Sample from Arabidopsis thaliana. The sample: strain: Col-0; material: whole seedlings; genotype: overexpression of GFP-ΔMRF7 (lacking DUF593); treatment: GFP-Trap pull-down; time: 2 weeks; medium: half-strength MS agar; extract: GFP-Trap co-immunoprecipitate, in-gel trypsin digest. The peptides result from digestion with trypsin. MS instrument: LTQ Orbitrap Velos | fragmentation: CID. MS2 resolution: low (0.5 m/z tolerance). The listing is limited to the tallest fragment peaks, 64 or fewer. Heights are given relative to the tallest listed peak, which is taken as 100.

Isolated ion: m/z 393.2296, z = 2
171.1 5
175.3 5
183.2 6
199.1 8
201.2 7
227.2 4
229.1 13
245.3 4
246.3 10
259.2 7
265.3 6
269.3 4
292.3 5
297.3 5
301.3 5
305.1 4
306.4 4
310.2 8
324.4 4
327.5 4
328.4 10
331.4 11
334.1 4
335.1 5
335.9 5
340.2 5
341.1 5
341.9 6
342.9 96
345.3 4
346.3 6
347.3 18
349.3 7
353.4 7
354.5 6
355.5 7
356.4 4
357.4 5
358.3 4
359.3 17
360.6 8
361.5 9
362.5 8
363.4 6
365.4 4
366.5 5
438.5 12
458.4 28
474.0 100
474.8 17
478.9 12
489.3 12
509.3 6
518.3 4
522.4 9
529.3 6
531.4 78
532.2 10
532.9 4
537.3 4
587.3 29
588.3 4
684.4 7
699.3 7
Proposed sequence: TPEVLAR 99%
Mods: none
Elemental formula: C34H60N10O11
Monoisotopic mass: 784.4443 Da
Error: +0.4 ppm
Bonds covered: 6 of 6
Neutral mass: 784.445 Da
What each peak is:
| m/z | ion |
|---|---|
| 342.9 | y6²⁺ |
| 587.3 | y5 |
| 458.4 | y4 |
| 359.3 | y3 |
| 229.1 | y2-NH3 |
| 328.4 | b3 |
| 246.3 | y2 |
| 522.4 | b5-H2O |
| 310.2 | b3-H2O |
| 199.1 | b2 |
| 684.4 | y6 |
| 175.3 | y1 |
| 171.1 | a2 |
| 588.3 | y5 13C |